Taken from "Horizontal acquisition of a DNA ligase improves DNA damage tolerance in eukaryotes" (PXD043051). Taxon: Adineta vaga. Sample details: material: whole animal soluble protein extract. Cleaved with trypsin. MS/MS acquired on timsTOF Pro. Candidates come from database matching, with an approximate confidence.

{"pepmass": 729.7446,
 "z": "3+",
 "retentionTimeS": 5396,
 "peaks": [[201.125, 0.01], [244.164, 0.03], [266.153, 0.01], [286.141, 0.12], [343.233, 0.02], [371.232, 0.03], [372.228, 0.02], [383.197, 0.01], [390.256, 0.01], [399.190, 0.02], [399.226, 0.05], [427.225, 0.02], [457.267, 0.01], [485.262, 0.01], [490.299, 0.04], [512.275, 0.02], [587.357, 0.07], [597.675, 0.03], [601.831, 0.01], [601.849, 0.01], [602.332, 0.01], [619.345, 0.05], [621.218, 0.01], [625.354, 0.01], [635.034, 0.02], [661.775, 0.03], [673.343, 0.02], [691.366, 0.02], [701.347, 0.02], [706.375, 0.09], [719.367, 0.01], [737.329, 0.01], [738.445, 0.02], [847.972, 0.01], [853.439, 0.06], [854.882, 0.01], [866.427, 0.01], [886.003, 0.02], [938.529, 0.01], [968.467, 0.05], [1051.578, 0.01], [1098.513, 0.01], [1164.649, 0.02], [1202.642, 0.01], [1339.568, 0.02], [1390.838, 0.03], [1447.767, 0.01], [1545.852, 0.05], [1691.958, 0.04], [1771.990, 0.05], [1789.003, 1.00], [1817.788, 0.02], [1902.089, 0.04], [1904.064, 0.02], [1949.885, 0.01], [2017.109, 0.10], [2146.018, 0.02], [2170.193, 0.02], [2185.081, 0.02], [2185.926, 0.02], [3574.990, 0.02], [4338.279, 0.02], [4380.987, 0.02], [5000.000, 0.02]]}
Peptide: GLDIPSVDLIINHNVPFVPK
Match confidence: 0.99
Modifications: none | Chemical formula: C102H163N25O28 | Calculated mass: 2186.2099 Da | Precursor mass error: +0.9 ppm | Backbone bonds with an ion: 11 of 19 | Order taken from the database: G1-L2, S6-D8, N12-V15, P19-K20
Peak assignments: y(2) (244.16), b(3) (286.14), y(3) (343.23), a(4) (371.23), internal-PSVD (399.19), b(4) (399.23), y(4) (490.30), internal-PSVDL (512.28), y(5) (587.36), internal-PSVDLI (625.35), y(16)-H2O(2+) (886.00), y(9) (1051.58), y(10) (1164.65), y(12) (1390.84), y(15) (1691.96), y(16)-NH3 (1771.99), y(16) (1789.00), y(17) (1902.09), y(18) (2017.11)